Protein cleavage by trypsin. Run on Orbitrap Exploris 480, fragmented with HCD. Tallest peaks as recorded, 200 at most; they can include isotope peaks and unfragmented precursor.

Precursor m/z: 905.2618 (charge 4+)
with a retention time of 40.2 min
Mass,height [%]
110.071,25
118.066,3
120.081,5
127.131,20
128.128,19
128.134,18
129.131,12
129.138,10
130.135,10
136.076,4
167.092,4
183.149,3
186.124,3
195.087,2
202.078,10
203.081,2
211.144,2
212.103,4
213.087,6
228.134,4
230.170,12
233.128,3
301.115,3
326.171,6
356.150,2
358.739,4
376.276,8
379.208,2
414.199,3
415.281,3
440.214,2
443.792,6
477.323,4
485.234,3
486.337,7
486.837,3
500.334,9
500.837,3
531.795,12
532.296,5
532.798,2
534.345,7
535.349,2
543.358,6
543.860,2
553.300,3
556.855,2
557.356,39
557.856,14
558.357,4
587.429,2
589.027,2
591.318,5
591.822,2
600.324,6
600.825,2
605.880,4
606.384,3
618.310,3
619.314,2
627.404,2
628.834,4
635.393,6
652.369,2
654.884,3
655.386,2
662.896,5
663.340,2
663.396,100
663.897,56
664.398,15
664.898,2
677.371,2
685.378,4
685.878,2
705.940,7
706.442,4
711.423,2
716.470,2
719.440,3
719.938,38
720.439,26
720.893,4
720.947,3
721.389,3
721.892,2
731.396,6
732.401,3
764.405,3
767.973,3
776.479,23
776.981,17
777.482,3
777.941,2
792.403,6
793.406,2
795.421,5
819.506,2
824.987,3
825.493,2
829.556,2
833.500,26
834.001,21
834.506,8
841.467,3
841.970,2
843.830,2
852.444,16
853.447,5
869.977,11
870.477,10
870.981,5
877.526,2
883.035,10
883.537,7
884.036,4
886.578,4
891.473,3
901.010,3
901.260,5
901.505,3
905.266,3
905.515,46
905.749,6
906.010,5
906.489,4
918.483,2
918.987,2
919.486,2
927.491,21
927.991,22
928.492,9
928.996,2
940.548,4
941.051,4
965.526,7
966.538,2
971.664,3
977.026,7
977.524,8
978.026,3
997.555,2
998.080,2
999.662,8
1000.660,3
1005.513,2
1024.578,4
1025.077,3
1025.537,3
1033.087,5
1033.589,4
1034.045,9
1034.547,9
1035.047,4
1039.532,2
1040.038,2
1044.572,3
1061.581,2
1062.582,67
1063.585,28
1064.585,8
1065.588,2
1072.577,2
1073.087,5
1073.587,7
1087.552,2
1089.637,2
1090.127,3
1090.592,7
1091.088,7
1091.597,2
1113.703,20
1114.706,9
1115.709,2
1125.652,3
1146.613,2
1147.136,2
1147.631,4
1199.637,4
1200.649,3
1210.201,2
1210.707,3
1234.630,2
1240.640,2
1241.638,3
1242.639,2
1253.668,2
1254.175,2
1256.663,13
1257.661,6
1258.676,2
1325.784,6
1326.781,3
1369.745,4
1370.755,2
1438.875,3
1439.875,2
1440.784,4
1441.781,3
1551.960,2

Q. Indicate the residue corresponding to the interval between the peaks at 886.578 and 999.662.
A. The residue matching the gap of 113.084 is leucine or isoleucine (L/I), residue mass 113.084.

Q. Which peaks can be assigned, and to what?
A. {"110.071": "Imm-H", "127.131": "reporter", "128.128": "reporter", "128.134": "reporter", "129.131": "reporter", "129.138": "reporter", "130.135": "reporter", "167.092": "internal-GH-CO", "183.149": "internal-PL-CO", "195.087": "internal-GH", "211.144": "internal-PL", "212.103": "internal-NP", "213.087": "internal-PD", "228.134": "internal-LN", "230.170": "whole tag", "301.115": "internal-N(deam)GGA", "326.171": "internal-PDI", "358.739": "b2^2+", "376.276": "y1", "379.208": "internal-ALGH", "415.281": "b3^2+", "440.214": "internal-LNPD", "443.792": "b4^2+", "477.323": "y2", "500.334": "b5^2+", "500.837": "b5^2+ M+1", "531.795": "y8^2+", "532.296": "y8^2+ M+1", "532.798": "y8^2+ M+2", "534.345": "y3", "535.349": "y3 M+1", "553.300": "internal-PDILN", "557.356": "b6^2+", "557.856": "b6^2+ M+1", "558.357": "b6^2+ M+2", "587.429": "b1", "591.318": "y9-H2O^2+", "591.822": "y9-H2O^2+ M+1", "600.324": "y9^2+", "600.825": "y9^2+ M+1", "605.880": "b7^2+", "606.384": "b7^2+ M+1", "628.834": "y10^2+", "635.393": "y4", "652.369": "internal-PDILNV", "654.884": "b8-NH3^2+", "655.386": "b8-NH3^2+ M+1", "663.396": "b8^2+", "663.897": "b8^2+ M+1", "664.398": "b8^2+ M+2", "664.898": "b8^2+ M+3", "685.378": "y11^2+", "685.878": "y11^2+ M+1", "711.423": "b9-NH3^2+", "716.470": "b2", "719.938": "b9^2+", "720.439": "b9^2+ M+1", "720.893": "y12^2+", "720.947": "b9^2+ M+2", "721.389": "y12^2+ M+1", "721.892": "y12^2+ M+2", "767.973": "b10-NH3^2+", "776.479": "b10^2+", "776.981": "b10^2+ M+1", "777.482": "b10^2+ M+2", "795.421": "y5", "824.987": "b11-NH3^2+", "825.493": "b11-NH3^2+ M+1", "829.556": "b3", "833.500": "b11^2+", "834.001": "b11^2+ M+1", "834.506": "b11^2+ M+2", "841.467": "y15^2+", "841.970": "y15^2+ M+1", "852.444": "y6", "853.447": "y6 M+1", "869.977": "y16^2+", "870.477": "y16^2+ M+1", "870.981": "y16^2+ M+2", "883.035": "b12^2+", "883.537": "b12^2+ M+1", "884.036": "b12^2+ M+2", "886.578": "b4", "901.010": "precursor-NH3^4+", "901.260": "precursor-NH3^4+ M+1", "901.505": "precursor-NH3^4+ M+2", "905.266": "precursor^4+", "918.483": "y17-H2O^2+", "918.987": "y17-H2O^2+ M+1", "919.486": "y17-H2O^2+ M+2", "927.491": "y17^2+", "927.991": "y17^2+ M+1", "928.492": "y17^2+ M+2", "928.996": "y17^2+ M+3", "940.548": "b13^2+", "941.051": "b13^2+ M+1", "965.526": "y7", "971.664": "a5", "977.026": "y18^2+", "977.524": "y18^2+ M+1", "978.026": "y18^2+ M+2", "999.662": "b5", "1000.660": "b5 M+1", "1024.578": "b16-NH3^2+", "1025.077": "b16-NH3^2+ M+1", "1025.537": "y19-NH3^2+", "1033.087": "b16^2+", "1033.589": "b16^2+ M+1", "1034.045": "y19^2+", "1034.547": "y19^2+ M+1", "1035.047": "y19^2+ M+2", "1044.572": "y8-H2O", "1062.582": "y8", "1063.585": "y8 M+1", "1064.585": "y8 M+2", "1065.588": "y8 M+3", "1089.637": "b17^2+", "1090.592": "y20^2+", "1091.088": "y20^2+ M+1", "1091.597": "y20^2+ M+2", "1113.703": "b6", "1114.706": "b6 M+1", "1115.709": "b6 M+2", "1147.136": "y21^2+", "1147.631": "y21^2+ M+1", "1199.637": "y9", "1200.649": "y9 M+1", "1210.201": "b20^2+", "1210.707": "b20^2+ M+1", "1256.663": "y10", "1257.661": "y10 M+1", "1325.784": "b8", "1326.781": "b8 M+1", "1369.745": "y11", "1370.755": "y11 M+1", "1438.875": "b9", "1439.875": "b9 M+1", "1440.784": "y12", "1441.781": "y12 M+1", "1551.960": "b10"}

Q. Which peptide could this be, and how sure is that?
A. (tmt)-K(tmt)ELGLNPDILNVN(deam)GGAIALGHPLGC(cam)TGTK(tmt)
Assignment confidence: confident

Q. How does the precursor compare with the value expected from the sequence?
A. The error is -1.1 ppm, given a calculated m/z of 905.2628.

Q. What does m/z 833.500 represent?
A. The ion observed at m/z 833.500 is b11^2+. It represents the first 11 residues (KELGLNPDILN), charge 2+.

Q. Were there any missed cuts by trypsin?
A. 1 (after K1).